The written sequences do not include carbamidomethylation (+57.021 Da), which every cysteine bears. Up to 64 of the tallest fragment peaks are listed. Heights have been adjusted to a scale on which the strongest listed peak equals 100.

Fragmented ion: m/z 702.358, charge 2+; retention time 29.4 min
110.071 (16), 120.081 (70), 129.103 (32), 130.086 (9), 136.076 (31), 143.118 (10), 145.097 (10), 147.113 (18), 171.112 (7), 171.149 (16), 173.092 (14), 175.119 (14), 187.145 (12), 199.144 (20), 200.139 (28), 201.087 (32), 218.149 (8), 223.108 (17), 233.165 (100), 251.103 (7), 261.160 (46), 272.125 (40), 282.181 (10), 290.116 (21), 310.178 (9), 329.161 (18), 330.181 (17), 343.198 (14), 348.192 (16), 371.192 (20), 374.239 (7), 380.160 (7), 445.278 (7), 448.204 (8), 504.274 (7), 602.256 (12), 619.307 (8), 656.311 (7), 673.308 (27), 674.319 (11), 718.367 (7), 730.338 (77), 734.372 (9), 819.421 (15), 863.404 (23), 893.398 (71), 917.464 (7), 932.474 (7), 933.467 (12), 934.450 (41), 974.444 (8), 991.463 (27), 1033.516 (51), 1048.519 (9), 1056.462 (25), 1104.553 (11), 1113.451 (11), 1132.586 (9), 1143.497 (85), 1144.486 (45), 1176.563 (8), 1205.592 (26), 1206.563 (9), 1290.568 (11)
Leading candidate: AEAVVN[Deamidated]TVDISER
Confidence: confident, 99%
Calculated monoisotopic mass: 1402.6940 Da | Intensity explained: 20% | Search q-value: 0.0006 | Organism: Homo sapiens | Observed mass: 1402.701 Da
Assigned peaks: 175.119 is y1 | 504.274 is y4 | 619.307 is y5 | 718.367 is y6 | 819.421 is y7 | 934.450 is y8 | 1033.516 is y9 | 1132.586 is y10 | 201.087 is b2 | 272.125 is b3 | 371.192 is b4 | 173.092 is a2 | 343.198 is a4

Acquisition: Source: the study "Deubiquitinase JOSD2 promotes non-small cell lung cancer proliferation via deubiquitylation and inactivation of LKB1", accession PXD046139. The biological source of the sample is Homo sapiens. 293FT/293T cells expressing JOSD2-HA or JOSD2-SBP (or vector); NP40/RIPA lysis; HA-bead or streptavidin pull-down; on-bead trypsin digestion; LC-MS/MS on a Q Exactive Plus. Conditions of this sample: material: cell lysate affinity pull-down. Peptides were generated by digestion with trypsin. The instrument was Q Exactive Plus, and the fragmentation method was HCD.